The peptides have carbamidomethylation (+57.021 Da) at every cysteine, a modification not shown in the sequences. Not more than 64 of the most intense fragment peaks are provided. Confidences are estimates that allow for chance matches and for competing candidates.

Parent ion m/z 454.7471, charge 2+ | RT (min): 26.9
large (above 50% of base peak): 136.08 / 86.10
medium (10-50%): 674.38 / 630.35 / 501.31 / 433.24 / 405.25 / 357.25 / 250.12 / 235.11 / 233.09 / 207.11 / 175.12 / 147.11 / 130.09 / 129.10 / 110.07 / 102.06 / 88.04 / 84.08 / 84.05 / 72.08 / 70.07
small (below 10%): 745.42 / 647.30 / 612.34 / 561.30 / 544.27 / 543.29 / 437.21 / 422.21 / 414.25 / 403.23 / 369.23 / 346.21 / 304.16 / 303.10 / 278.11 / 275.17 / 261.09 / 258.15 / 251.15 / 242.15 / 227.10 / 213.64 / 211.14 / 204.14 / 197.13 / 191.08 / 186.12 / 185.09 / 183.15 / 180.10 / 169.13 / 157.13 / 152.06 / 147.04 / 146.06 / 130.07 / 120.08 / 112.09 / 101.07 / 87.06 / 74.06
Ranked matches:
#1 YALQSAAGK [firm]
PTMs: none; Calculated mass: 907.4763 Da; Explained intensity: 57%; Backbone bonds with an ion: 8 of 8; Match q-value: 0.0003; Observed mass: 907.480 Da
Peak identities:
136.08,immonium Y
86.10,immonium L/I
207.11,a2
129.10,y1-H2O
235.11,b2
84.08,immonium K-NH3
147.11,y1
433.24,y5
674.38,y7
84.05,immonium Q-NH3
130.09,y1-NH3
275.17,y3
561.30,y6
204.14,y2
544.27,y6-NH3
745.42,y8
101.07,immonium Q
346.21,y4
543.29,y6-H2O
242.15,internal LQ
186.12,y2-H2O
258.15,y3-NH3

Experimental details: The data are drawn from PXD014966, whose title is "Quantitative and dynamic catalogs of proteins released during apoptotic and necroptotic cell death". The sample originates from Homo sapiens. Urea denaturation and sonication, DTT reduction, iodoacetamide alkylation, LysC/trypsin overnight digestion, C18 StageTip cleanup; label-free LC-MS/MS on Orbitrap instruments. Conditions of this sample: time: 7 h; method: label-free. The proteins had been digested by trypsin. Frag. method: HCD.